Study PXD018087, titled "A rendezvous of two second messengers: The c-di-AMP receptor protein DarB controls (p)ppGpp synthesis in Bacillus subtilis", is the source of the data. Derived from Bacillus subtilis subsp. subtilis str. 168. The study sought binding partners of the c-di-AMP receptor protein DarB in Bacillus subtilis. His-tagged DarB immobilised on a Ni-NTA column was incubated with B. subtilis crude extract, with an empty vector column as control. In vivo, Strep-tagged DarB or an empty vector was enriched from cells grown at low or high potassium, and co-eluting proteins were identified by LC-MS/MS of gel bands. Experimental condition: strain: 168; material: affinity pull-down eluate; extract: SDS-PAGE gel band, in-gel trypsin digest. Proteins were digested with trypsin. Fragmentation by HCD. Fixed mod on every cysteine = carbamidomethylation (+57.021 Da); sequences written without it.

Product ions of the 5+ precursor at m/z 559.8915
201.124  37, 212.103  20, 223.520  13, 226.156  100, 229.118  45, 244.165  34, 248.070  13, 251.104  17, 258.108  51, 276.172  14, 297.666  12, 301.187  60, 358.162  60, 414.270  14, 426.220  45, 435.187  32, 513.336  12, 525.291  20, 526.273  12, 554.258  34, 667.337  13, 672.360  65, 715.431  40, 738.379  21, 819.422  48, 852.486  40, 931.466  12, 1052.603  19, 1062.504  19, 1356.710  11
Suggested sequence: FKDYIAMPKPNM[+15.9949]YQSLHTTVIGPK, 0.50; alternatively FKDYIAM[+15.9949]PKPNMYQSLHTTVIGPK, 0.50
Source protein: GTP pyrophosphokinase (relA, O54408)
Organism: Bacillus subtilis
Fragment matches (first sequence): 226.156: y2-H2O | 244.165: y2 | 276.172: b2 | 301.187: y3 | 414.270: y4 | 513.336: y5 | 554.258: b4 | 667.337: b5 | 672.360: y12²⁺ | 715.431: y7 | 738.379: b6 | 852.486: y8 | 1052.603: y10